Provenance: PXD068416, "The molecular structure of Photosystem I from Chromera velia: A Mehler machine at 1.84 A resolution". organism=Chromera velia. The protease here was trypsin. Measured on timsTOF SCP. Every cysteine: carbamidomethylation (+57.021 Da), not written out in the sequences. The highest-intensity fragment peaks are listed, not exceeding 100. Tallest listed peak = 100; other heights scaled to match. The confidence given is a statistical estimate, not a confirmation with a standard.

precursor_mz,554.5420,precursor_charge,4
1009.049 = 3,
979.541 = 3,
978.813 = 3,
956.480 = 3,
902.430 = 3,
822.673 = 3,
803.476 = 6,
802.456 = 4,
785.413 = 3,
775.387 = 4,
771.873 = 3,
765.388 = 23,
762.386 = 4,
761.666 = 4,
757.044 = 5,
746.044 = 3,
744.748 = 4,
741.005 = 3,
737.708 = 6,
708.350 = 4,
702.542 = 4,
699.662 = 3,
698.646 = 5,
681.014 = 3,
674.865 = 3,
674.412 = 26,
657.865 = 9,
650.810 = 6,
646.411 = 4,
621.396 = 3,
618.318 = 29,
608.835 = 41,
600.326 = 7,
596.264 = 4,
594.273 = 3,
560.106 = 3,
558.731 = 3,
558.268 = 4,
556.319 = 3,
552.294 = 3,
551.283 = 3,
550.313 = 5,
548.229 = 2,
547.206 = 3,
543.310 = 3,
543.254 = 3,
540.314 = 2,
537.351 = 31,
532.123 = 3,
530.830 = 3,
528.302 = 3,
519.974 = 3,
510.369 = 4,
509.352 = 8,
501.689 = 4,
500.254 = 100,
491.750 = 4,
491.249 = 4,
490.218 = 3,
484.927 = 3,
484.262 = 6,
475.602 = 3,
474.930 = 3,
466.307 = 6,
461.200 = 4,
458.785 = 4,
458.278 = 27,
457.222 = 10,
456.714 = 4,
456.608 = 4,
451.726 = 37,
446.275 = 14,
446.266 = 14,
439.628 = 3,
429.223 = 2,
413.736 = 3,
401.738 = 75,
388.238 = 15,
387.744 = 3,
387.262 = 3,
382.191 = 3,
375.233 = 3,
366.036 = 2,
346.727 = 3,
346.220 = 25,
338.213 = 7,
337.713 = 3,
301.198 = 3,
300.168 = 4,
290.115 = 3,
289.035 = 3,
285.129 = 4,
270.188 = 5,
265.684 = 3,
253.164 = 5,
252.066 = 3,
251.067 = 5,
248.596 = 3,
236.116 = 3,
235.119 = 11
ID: IRPVAHQIWDPHFGDALSR, probability 0.99
Precursor mass error: -2.6 ppm | Share of listed intensity explained: 63% | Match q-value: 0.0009 | Observed mass: 2214.139 Da
Annotation: 375.23 is y3, 446.28 is y4, 618.32 is y6, 765.39 is y7, 902.43 is y8, 451.73 is y8++, 500.25 is y9++, 650.81 is y11++, 270.19 is b2, 466.31 is b4, 537.35 is b5, 674.41 is b6, 337.71 is b6++, 802.46 is b7, 401.74 is b7++, 458.28 is b8++, 608.84 is b10++, 484.26 is b12+++, 552.29 is b14+++, 681.01 is b18+++, 491.25 is y9-H2O++, 491.75 is y9-NH3++, 762.39 is y13-H2O++, 253.16 is b2-NH3, 600.33 is b10-NH3++, 509.35 is a5, 646.41 is a6, 235.12 is internal PH, 300.17 is internal IW, 543.25 is internal QIWD